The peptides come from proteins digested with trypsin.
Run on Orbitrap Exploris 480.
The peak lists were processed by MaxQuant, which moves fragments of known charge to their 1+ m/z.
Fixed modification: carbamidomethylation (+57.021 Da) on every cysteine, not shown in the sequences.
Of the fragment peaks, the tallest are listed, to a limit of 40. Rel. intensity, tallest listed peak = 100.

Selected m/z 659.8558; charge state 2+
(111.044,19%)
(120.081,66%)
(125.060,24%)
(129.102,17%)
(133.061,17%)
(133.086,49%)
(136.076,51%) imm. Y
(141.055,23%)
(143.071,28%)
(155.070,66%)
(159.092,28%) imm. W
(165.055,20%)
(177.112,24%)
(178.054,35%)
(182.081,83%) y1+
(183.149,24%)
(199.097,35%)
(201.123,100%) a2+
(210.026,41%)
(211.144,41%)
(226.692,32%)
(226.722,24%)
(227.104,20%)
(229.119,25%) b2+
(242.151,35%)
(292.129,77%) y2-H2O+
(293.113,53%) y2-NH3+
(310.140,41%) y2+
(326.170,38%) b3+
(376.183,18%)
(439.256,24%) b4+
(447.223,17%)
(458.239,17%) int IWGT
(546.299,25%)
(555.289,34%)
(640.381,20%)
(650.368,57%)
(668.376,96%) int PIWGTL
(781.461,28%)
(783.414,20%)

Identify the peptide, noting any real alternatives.
  DIPIWGTLIQY	high

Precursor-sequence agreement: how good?
Theory gives m/z 659.8557; the error is then +0.1 ppm.

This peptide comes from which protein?
Lysophosphatidylcholine acyltransferase 1 (LPCAT1, Q8NF37), residues 159 to 169.

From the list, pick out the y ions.
y1 and y2.